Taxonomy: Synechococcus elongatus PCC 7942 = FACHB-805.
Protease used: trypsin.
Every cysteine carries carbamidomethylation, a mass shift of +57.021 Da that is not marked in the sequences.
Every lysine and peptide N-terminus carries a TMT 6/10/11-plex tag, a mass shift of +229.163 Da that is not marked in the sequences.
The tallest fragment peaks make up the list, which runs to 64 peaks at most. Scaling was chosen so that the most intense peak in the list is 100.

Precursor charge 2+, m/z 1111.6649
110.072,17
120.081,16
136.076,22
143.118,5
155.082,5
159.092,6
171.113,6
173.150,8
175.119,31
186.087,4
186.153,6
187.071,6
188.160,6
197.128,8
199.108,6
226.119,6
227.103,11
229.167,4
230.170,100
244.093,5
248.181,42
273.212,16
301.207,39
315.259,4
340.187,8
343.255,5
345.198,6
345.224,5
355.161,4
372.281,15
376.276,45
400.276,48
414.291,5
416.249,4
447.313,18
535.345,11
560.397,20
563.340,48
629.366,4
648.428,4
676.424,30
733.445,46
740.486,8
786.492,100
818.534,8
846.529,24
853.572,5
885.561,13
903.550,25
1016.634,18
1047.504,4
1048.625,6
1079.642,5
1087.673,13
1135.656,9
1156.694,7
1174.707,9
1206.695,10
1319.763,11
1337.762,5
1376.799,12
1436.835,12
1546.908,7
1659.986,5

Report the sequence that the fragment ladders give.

Given a precursor m/z of 1111.6649 and a charge of 2+, the neutral mass equals 2221.315 Da.

y series (read from the C-terminus; start 19.018, water plus a proton):
y1 376.276: +357.258 = K(+229.16)
y2 447.313: +71.037 = A
y3 560.397: +113.084 = L/I
y5 786.492: +226.095 = a gap that fits E + P (order open)
y6 885.561: +99.069 = V
y7 1048.625: +163.064 = Y
y8 1135.656: +87.031 = S
y9 1206.695: +71.039 = A
y11 1376.799: +170.104 = a gap that fits A + V, or G + L/I (order open)
y13 1546.908: +170.109 = a gap that fits A + V, or G + L/I (order open)
y14 1659.986: +113.078 = L/I
Gap from the last y ion to MH+: 562.34 = a stretch of undetermined residues

Reading from the N-terminal end, the b series starts at a proton (1.007):
b1 301.207: +300.200 = A with the terminal +229.16
b2 400.276: +99.069 = V
b3 563.340: +163.064 = Y
b4 676.424: +113.084 = L/I
b5 733.445: +57.021 = G
b6 846.529: +113.084 = L/I
b7 903.550: +57.021 = G
b8 1016.634: +113.084 = L/I
b9 1087.673: +71.039 = A
b10 1174.707: +87.034 = S
b11 1337.762: +163.055 = Y
b12 1436.835: +99.073 = V

Sequence with mass gaps: AVYLGLGLASYV[226.095 Da]LAK. L is written for L/I.

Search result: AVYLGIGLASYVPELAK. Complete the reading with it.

PE weighs 226.095, for the gap of 226.095.
Peptide mass: 2221.313 Da (calculated).

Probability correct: 0.99
Identified fragments: [(376.276, "y1 +K"), (447.313, "y2 +A"), (560.397, "y3 +L"), (786.492, "y5 +PE"), (885.561, "y6 +V"), (1048.625, "y7 +Y"), (1135.656, "y8 +S"), (1206.695, "y9 +A"), (1376.799, "y11 +GL"), (1546.908, "y13 +GI"), (1659.986, "y14 +L"), (301.207, "b1 +A"), (400.276, "b2 +V"), (563.340, "b3 +Y"), (676.424, "b4 +L"), (733.445, "b5 +G"), (846.529, "b6 +I"), (903.550, "b7 +G"), (1016.634, "b8 +L"), (1087.673, "b9 +A"), (1174.707, "b10 +S"), (1337.762, "b11 +Y"), (1436.835, "b12 +V"), (1156.694, "b10-H2O"), (273.212, "a1"), (372.281, "a2"), (535.345, "a3"), (648.428, "a4"), (818.534, "a6"), (143.118, "internal LG-CO"), (171.113, "internal LG"), (197.128, "internal VP"), (199.108, "internal PE-CO"), (227.103, "internal PE"), (340.187, "internal PEL"), (136.076, "imm. Y"), (230.170, "intact tag")]